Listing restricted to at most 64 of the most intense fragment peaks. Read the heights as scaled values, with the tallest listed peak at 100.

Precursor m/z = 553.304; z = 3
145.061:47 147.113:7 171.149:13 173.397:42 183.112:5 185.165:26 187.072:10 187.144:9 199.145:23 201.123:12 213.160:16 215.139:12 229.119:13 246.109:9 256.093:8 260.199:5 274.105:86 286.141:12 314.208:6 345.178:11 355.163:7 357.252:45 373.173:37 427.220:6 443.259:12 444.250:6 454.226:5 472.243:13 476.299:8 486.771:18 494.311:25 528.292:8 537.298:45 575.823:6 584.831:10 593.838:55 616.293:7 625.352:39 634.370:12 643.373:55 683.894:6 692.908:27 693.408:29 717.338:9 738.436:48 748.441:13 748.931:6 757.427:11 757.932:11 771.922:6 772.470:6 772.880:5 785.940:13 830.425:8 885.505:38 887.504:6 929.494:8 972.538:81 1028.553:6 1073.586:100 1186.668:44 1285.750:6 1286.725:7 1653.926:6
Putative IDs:
1. SGEVVLTSFLMHPLK (near certain, 99%)
Modified residues: none; Formula: C76H124N18O21S; Explained intensity: 87%; Cleavages seen: 14 of 14; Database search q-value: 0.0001; From protein: Regulator of SigK (FEAC_06470, A0A0D8FW66); Organism: Ferrimicrobium acidiphilum
Matched peaks:
mz,ion
145.061,b2
147.113,y1
171.149,int. VV-CO
185.165,int. VL-CO
187.072,int. GE
187.144,int. LT-CO
199.145,int. VV
201.123,int. EV-CO
213.160,int. VL
215.139,int. LT
229.119,int. EV
246.109,a3
256.093,b3-H2O
260.199,y2
274.105,b3
286.141,int. GEV
314.208,int. VLT
345.178,a4
355.163,b4-H2O
357.252,y3
373.173,b4
443.259,y7^2
444.250,a5
472.243,b5
476.299,y4-H2O
486.771,y8^2
494.311,y4
528.292,y9-H2O^2
537.298,y9^2
584.831,y10-H2O^2
593.838,y10^2
625.352,y5
634.370,y11-H2O^2
643.373,y11^2
692.908,y12^2
693.408,y12^2 M+1
738.436,y6
757.427,y13^2
757.932,y13^2 M+1
785.940,y14^2
885.505,y7
972.538,y8
1073.586,y9
1186.668,y10
1285.750,y11

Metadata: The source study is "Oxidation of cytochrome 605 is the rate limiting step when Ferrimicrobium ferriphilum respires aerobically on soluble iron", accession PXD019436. In terms of species, the sample is from Ferrimicrobium acidiphilum DSM 19497. Recorded for this sample: run type: fraction series; strain: DSM 19497; material: cells; fraction: basic reverse phase fraction 04. Protein digestion was performed with trypsin. Instrument used: Orbitrap Fusion. Fragmentation used: HCD.